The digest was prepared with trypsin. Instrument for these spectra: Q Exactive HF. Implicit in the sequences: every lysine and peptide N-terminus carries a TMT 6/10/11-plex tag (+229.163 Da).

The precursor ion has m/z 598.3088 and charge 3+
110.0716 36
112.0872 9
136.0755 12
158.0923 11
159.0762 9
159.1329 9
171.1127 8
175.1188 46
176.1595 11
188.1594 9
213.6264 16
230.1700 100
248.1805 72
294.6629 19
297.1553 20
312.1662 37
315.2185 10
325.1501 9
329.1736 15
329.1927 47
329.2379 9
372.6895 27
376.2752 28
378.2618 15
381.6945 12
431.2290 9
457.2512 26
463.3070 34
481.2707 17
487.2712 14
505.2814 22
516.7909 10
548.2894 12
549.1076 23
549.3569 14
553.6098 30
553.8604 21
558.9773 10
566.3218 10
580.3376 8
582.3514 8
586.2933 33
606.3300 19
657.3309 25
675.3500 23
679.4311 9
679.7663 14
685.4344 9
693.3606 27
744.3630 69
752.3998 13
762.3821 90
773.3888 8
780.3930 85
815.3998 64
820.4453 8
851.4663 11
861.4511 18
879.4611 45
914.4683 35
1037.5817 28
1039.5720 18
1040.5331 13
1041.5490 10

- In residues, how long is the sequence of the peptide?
  Number of residues: 16.

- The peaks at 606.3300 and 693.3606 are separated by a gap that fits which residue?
  A difference of 87.0306 is observed; it matches serine (S), residue mass 87.0320.

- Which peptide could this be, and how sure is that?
  SSTTSSVVASAEQPGR
Estimated confidence: confident, 99%

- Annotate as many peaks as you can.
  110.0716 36 unknown
112.0872 9 immonium R-NH3
136.0755 12 unknown
158.0923 11 y1-NH3+
159.0762 9 internal AS
159.1329 9 unknown
171.1127 8 internal VA
175.1188 46 y1+
176.1595 11 unknown
188.1594 9 unknown
213.6264 16 unknown
230.1700 100 whole tag
248.1805 72 unknown
294.6629 19 unknown
297.1553 20 unknown
312.1662 37 y3-NH3+
315.2185 10 unknown
325.1501 9 unknown
329.1736 15 unknown
329.1927 47 y3+
329.2379 9 unknown
372.6895 27 y7++
376.2752 28 unknown
378.2618 15 unknown
381.6945 12 unknown
431.2290 9 unknown
457.2512 26 y4+
463.3070 34 unknown
481.2707 17 unknown
487.2712 14 b3-H2O+
505.2814 22 b3+
516.7909 10 unknown
548.2894 12 unknown
549.1076 23 unknown
549.3569 14 unknown
553.6098 30 unknown
553.8604 21 unknown
558.9773 10 unknown
566.3218 10 unknown
580.3376 8 unknown
582.3514 8 unknown
586.2933 33 y5+
606.3300 19 b4+
657.3309 25 y6+
675.3500 23 b5-H2O+
679.4311 9 unknown
679.7663 14 unknown
685.4344 9 unknown
693.3606 27 b5+
744.3630 69 y7+
752.3998 13 a6+
762.3821 90 b6-H2O+
773.3888 8 unknown
780.3930 85 b6+
815.3998 64 y8+
820.4453 8 unknown
851.4663 11 a7+
861.4511 18 b7-H2O+
879.4611 45 b7+
914.4683 35 y9+
1037.5817 28 unknown
1039.5720 18 unknown
1040.5331 13 unknown
1041.5490 10 unknown

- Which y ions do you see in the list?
  y1, y3, y4, y5, y6, y7, y8 and y9.